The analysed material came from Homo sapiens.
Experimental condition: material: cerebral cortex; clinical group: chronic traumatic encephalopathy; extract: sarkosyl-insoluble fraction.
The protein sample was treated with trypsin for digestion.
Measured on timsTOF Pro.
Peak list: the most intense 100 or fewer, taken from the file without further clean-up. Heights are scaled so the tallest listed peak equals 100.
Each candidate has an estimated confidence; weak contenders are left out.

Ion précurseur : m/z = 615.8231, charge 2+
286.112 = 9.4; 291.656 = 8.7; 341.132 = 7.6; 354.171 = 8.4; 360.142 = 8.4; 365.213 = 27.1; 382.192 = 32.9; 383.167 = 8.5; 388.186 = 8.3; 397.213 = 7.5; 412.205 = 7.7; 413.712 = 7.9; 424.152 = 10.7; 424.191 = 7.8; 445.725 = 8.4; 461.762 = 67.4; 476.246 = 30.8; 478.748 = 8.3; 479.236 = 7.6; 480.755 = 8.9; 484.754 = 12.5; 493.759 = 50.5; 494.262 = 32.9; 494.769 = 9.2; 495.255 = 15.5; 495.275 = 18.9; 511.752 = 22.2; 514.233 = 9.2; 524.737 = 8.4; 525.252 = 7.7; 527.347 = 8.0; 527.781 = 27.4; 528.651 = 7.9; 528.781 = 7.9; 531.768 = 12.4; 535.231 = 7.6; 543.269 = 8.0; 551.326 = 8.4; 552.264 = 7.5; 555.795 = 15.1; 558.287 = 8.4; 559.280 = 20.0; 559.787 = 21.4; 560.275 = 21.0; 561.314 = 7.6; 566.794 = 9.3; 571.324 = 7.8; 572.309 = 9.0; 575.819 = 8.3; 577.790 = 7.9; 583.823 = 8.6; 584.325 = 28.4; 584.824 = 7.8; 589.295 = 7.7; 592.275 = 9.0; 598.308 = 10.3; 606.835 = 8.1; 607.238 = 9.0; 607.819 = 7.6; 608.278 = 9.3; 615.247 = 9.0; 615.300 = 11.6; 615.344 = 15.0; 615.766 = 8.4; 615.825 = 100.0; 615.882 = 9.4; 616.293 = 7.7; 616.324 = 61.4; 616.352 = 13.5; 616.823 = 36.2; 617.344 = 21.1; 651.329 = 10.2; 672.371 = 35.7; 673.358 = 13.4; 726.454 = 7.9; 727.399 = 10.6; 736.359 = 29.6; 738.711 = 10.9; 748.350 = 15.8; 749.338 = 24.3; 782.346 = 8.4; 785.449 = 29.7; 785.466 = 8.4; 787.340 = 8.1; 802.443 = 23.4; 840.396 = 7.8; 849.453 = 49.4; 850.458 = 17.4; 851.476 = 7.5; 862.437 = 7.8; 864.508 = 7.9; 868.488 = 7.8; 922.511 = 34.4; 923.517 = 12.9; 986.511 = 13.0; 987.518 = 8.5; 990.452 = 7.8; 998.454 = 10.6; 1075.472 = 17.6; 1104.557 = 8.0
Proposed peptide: IMHLM[Oxidation]INNTK, probability 99%
Elemental formula: C52H91N15O15S2; Calculated mass: 1229.6260 Da; Mass error: +4.5 ppm; Matched intensity: 45%; Bond coverage: 5 of 9; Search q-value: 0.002; Specificity: one end was not made by the enzyme
Ion assignments:
parent^2	615.83
y8-CH4SO^2	461.76
parent^2 iso1	616.32
y8^2	493.76
y7	849.45
parent^2 iso2	616.82
y6-CH4SO	672.37
y8-CH4SO	922.51
b3	382.19
y8^2 iso1	494.26
y4	476.25
y7-CH4SO	785.45
y9^2 iso1	559.79
y9^2	559.28
b4	495.28
y7 iso1	850.46
y8	986.51
y8-CH4SO iso1	923.52
y8-H2O^2	484.75
y5-NH3	572.31
parent-CH4SO^2	583.82
y8 iso1	987.52
y5-H2O	571.32